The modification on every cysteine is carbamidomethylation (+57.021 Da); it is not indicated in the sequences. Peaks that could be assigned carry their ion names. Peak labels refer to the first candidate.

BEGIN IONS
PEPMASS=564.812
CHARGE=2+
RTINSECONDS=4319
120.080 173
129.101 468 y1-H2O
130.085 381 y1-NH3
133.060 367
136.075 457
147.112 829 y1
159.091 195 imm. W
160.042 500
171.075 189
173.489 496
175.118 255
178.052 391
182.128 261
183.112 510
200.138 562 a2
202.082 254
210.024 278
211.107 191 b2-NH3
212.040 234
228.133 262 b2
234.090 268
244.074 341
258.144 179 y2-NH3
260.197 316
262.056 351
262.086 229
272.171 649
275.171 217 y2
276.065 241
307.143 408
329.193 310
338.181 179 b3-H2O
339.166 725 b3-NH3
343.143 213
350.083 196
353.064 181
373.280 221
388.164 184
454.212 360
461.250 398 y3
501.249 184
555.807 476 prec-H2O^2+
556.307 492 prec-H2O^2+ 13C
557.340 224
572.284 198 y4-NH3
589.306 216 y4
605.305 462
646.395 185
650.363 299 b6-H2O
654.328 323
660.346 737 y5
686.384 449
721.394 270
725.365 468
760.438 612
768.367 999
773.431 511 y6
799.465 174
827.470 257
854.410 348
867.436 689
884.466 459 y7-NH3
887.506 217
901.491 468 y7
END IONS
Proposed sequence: QVQLAQWQK
Est. probability: 0.99
Monoisotopic mass: 1127.6087 Da; Cleavages seen: 7 of 8; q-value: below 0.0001; Protein: Cytochrome c oxidase assembly factor 3 homolog, mitochondrial (Coa3, Q9D2R6); Location: 40-48; Neutral mass: 1127.609 Da; Residues the ladder does not order: Q1-V2

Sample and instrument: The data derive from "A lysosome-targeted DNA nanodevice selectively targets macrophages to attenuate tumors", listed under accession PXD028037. The sample was taken from Mus musculus. The study asks why tumor-associated macrophages cross-present antigens poorly, linking this to hyperactive lysosomal cysteine protease activity, and tests a lysosome-targeted DNA nanodevice (E64-DNA) that inhibits these proteases in mouse tumor models. Proteomics compared whole-cell lysates of M1 and M2 bone marrow-derived macrophages and sorted M1-like and M2-like tumor-associated macrophages. The protease used was trypsin. Tandem mass spectra were obtained on Orbitrap Fusion Lumos by means of HCD fragmentation.